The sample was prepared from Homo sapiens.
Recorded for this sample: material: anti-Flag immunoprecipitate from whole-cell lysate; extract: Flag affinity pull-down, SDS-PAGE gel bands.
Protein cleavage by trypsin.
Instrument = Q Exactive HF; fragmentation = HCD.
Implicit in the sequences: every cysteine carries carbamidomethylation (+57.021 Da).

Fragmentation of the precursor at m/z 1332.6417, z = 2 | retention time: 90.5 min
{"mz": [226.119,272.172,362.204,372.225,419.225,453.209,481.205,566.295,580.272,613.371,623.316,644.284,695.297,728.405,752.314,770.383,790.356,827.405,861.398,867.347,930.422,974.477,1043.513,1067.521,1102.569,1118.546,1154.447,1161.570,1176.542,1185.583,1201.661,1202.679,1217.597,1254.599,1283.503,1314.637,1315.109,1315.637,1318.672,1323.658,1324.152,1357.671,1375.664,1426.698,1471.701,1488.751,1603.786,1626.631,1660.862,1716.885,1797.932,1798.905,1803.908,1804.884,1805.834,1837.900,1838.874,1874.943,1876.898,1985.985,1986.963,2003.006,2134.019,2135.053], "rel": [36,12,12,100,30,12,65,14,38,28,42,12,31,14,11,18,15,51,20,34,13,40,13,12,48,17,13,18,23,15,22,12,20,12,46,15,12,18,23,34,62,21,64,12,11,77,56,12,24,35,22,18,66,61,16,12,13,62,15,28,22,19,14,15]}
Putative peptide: VGWSTMQASLDLGTDKFGFGFGGTGK
ID confidence: almost certain
Theoretical neutral mass: 2663.2690 Da
Matched intensity: 56%
Bond coverage: 19 of 25
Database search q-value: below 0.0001
Protein match: ATP-dependent RNA helicase DDX1 (DDX1, Q92499)
Position in protein: 147-172
Taxon: Homo sapiens
Observed mass: 2663.269 Da
Residues the ladder does not order: V1-G2, S4-T5, G13-T14, G23-K26
Ions assigned: 362.204 y4, 419.225 y5, 566.295 y6, 623.316 y7, 644.284 b6-H2O, 770.383 y8, 790.356 b7, 827.405 y9, 861.398 b8, 930.422 b9-H2O, 974.477 y10, 1043.513 b10-H2O, 1067.521 y21^2, 1102.569 y11, 1161.570 y23^2, 1176.542 b11, 1217.597 y12, 1254.599 y24^2, 1323.658 prec-H2O^2, 1324.152 prec-NH3^2, 1357.671 y14-H2O, 1375.664 y14, 1471.701 y15-NH3, 1488.751 y15, 1603.786 y16, 1716.885 y17, 1803.908 y18, 1837.900 b17, 1874.943 y19, 1876.898 b18-H2O, 1985.985 y20-NH3, 2003.006 y20, 2134.019 y21